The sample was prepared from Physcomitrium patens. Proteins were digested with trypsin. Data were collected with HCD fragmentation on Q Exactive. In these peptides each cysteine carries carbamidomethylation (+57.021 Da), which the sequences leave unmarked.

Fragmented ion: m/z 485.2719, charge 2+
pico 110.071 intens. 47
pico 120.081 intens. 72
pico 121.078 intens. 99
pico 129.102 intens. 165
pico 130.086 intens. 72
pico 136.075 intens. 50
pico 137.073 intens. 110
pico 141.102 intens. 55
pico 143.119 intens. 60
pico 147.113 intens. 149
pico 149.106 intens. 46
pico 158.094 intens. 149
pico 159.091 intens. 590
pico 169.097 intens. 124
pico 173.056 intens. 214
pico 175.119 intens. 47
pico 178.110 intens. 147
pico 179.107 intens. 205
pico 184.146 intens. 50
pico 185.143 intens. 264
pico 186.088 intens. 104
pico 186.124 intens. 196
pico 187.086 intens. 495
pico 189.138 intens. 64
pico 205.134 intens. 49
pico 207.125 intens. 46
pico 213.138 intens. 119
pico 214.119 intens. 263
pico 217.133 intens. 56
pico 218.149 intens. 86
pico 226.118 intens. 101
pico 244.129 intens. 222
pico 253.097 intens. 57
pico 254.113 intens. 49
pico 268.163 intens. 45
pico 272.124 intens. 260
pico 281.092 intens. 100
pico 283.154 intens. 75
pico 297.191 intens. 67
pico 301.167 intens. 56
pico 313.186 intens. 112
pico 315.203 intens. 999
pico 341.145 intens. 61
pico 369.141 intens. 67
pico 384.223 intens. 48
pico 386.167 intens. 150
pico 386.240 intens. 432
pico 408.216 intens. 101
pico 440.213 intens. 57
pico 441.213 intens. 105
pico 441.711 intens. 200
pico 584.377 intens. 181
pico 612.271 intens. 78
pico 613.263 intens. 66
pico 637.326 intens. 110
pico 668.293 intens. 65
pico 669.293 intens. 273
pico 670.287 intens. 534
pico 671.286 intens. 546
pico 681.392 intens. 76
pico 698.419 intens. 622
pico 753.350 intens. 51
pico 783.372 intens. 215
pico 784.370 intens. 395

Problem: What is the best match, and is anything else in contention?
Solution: DGVNVVAPAK [99%]

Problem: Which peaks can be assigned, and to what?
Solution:
y1 +K	147.113
y2 +A	218.149
y3 +P	315.203
y4 +A	386.240
y6 +VV	584.377
y7 +N	698.419
b2 +DG	173.056
b3 +V	272.124
b4 +N	386.167
y1-H2O	129.102
y1-NH3	130.086
y3-H2O	297.191
y7-NH3	681.392
b3-H2O	254.113
b4-NH3	369.141
b7-H2O	637.326
a3	244.129
internal VAP	268.163
internal VNV	313.186
internal NVVA	384.223